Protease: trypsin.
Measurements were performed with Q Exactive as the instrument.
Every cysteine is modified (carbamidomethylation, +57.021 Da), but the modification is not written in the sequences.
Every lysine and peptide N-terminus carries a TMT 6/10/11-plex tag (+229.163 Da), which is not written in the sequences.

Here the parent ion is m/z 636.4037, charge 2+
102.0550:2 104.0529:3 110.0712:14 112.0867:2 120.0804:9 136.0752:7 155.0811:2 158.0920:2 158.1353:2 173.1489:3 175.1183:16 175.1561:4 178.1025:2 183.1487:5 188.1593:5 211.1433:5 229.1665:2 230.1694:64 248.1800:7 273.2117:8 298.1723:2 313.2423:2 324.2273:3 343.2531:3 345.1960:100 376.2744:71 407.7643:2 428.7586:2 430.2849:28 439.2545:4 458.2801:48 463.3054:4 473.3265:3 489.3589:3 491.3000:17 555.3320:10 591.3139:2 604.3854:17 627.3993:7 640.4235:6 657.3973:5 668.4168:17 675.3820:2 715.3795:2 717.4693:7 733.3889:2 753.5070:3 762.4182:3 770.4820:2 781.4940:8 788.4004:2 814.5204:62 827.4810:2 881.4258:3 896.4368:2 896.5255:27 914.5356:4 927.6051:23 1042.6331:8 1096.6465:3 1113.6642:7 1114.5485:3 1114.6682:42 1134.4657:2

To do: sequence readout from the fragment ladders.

Precursor m/z = 636.4037, charge = 2+, neutral mass = 1270.793 Da.

y series, read from the C-terminus, starting from water plus a proton (19.018):
y1 376.2744: +357.2566 = K(+229.16)
y2 491.3000: +115.0256 = D
y3 604.3854: +113.0854 = L/I
y4 717.4693: +113.0839 = L/I
y5 814.5204: +97.0511 = P
y6 927.6051: +113.0847 = L/I
Difference between MH+ and the last y ion: 344.20 = D with the terminal +229.16

In the b series, reading runs from the N-terminus and begins at a proton (1.007):
b1 345.1960: +344.1887 = D with the terminal +229.16
b2 458.2801: +113.0841 = L/I
b3 555.3320: +97.0519 = P
b4 668.4168: +113.0848 = L/I
b5 781.4940: +113.0772 = L/I
b6 896.5255: +115.0315 = D
Remaining mass between the last b ion and MH+ - H2O: 357.26 = K(+229.16)

With a calculated mass of 1270.790 Da, DLPLLDK is the matched peptide. The ladders do not distinguish L from I.

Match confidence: 0.99
Annotation: 183.1487 LP-CO internal | 211.1433 LP internal | 230.1694 cleaved tag | 324.2273 LPL internal | 345.1960 b1+ | 376.2744 y1+ | 407.7643 y5++ | 430.2849 a2+ | 439.2545 PLLD internal | 458.2801 b2+ | 491.3000 y2+ | 555.3320 b3+ | 604.3854 y3+ | 627.3993 precursor-H2O++ | 640.4235 a4+ | 668.4168 b4+ | 717.4693 y4+ | 753.5070 a5+ | 781.4940 b5+ | 814.5204 y5+ | 896.5255 b6+ | 927.6051 y6+